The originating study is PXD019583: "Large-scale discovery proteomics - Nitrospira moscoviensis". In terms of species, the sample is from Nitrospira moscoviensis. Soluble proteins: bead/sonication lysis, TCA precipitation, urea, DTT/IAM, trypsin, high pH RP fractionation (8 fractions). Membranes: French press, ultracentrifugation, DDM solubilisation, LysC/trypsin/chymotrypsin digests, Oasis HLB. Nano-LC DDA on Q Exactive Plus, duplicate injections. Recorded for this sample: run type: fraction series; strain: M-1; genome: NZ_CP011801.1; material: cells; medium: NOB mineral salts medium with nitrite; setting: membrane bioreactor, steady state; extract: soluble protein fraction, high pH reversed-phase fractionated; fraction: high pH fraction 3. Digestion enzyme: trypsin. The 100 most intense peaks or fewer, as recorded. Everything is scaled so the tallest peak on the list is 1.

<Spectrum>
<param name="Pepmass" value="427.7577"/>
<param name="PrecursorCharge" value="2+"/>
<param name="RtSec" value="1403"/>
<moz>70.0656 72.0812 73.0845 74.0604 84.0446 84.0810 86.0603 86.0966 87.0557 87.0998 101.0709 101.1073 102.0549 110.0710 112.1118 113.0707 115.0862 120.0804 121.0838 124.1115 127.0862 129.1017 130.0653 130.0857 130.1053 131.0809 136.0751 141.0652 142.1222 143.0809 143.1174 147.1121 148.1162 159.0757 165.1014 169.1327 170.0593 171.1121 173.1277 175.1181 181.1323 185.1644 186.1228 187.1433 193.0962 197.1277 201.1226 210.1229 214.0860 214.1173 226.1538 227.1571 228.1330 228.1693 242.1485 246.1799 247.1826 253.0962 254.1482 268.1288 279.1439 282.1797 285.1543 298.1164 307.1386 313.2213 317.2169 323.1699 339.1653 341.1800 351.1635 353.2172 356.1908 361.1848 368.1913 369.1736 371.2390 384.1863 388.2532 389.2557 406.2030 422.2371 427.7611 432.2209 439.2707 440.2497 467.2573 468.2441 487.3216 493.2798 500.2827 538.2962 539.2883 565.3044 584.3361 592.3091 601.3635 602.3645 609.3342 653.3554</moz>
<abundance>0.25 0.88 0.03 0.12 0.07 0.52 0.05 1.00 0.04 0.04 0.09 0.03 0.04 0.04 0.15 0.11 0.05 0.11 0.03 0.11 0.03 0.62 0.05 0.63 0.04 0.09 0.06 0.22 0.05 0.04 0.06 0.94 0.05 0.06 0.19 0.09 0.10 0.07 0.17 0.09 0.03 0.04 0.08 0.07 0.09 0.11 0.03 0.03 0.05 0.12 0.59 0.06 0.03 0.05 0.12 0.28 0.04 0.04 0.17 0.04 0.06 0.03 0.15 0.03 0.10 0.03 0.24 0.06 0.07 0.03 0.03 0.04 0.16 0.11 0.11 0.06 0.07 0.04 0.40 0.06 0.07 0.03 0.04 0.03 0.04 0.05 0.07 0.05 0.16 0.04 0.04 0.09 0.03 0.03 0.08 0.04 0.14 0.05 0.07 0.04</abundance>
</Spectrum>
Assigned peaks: 147.1121 (y1 +K); 246.1799 (y2 +V); 317.2169 (y3 +A); 388.2532 (y4 +A); 487.3216 (y5 +V); 601.3635 (y6 +N); 141.0652 (b2 +GT(-h2o)); 254.1482 (b3 +L); 368.1913 (b4 +N); 467.2573 (b5 +V); 538.2962 (b6 +A); 609.3342 (b7 +A); 129.1017 (y1-H2O); 130.0857 (y1-NH3); 228.1693 (y2-H2O); 584.3361 (y6-NH3); 351.1635 (b4-NH3); 592.3091 (b7-NH3); 113.0707 (a2); 226.1538 (a3); 115.0862 (int. AA-CO); 143.0809 (int. AA); 143.1174 (int. VA-CO); 169.1327 (int. T(-h2o)L-CO); 171.1121 (int. VA); 186.1228 (int. NV-CO); 197.1277 (int. T(-h2o)L); 214.1173 (int. NV); 228.1330 (int. LN); 242.1485 (int. VAA); 285.1543 (int. NVA); 356.1908 (int. NVAA); 72.0812 (immonium V); 84.0810 (immonium K-NH3); 86.0966 (immonium L/I); 87.0557 (immonium N); 101.1073 (immonium K); 73.0845 (immonium V iso1); 87.0998 (immonium L/I iso1); 130.1053 (y1-H2O iso1); 148.1162 (y1 iso1); 227.1571 (a3 iso1); 247.1826 (y2 iso1); 389.2557 (y4 iso1); 602.3645 (y6 iso1)
Call: GT(-h2o)LNVAAVK, probability 85%
Modified residues: dehydration on T2; Elemental formula: C38H67N11O11; Monoisotopic mass: 853.5022 Da; Explained intensity: 71%; Bonds covered: 7 of 8; Protein: Chaperonin GroEL (groEL, A0A0K2G9S5); Position in protein: 268-276; Residues the ladder does not order: G1-T2